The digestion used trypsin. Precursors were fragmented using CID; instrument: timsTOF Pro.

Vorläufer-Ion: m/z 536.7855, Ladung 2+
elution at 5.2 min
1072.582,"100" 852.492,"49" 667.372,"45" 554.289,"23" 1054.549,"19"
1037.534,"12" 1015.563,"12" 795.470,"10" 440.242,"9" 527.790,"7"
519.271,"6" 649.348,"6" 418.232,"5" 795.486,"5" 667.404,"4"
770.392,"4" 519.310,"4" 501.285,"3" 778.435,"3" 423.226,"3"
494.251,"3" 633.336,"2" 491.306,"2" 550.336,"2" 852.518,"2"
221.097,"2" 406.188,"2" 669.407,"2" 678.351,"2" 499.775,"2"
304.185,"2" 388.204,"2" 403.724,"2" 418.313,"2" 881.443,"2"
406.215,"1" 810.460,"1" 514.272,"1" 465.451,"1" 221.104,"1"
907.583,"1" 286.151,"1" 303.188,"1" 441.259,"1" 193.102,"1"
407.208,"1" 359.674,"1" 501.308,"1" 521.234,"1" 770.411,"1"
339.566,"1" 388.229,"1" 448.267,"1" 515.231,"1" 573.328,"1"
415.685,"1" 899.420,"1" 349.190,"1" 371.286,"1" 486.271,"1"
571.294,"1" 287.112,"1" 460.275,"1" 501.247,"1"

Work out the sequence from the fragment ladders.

From precursor m/z 536.7855 and charge 2+, the neutral mass comes to 1071.556 Da.

The y ions, taken from the C-terminus, build up from water plus a proton (19.018):
y ion 440.242: +421.224 = an unassigned stretch
y ion 554.289: +114.047 = N
y ion 667.372: +113.083 = L/I
y ion 795.470: +128.098 = K
y ion 852.492: +57.022 = G
y ion 1015.563: +163.071 = Y
From the final y ion to the whole peptide (MH+): 57.00 = G

b series, read from the N-terminus, starting from a proton (1.007):
b2 221.097: +220.090 = a gap that may be G + Y (this step gives no order)
b4 406.215: +185.118 = a gap that may be G + K (this step gives no order)
b ion 770.411: +364.196 = an unassigned stretch
From the final b ion to the whole peptide (MH+ minus water): 284.14 = a gap that may be F + H, or Q + R (this step gives no order)

The complement of y 440.242 lies 137.08 from b 770.411: H

So far the sequence reads GYGKLNH{284.14}, with masses in place of the unread parts. Read L as L or I.

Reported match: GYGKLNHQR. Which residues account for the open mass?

284.14 = QR (calculated 284.160)
Its calculated mass is 1071.557 Da, and the precursor gives 1071.556.

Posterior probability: 0.99
Ions assigned: parent (1072.582) | y7 (852.492) | y5 (667.372) | y4 (554.289) | y8 (1015.563) | y6 (795.470) | y3 (440.242) | parent-H2O++ (527.790) | y7-NH3++ (418.232) | b5-H2O (501.285) | y6-NH3 (778.435) | b2 (221.097) | y8-NH3++ (499.775) | b4-H2O (388.204) | b8-NH3 (881.443) | b4 (406.215) | y2-NH3 (286.151) | a2 (193.102) | b7 (770.411) | internal-YGK (349.190)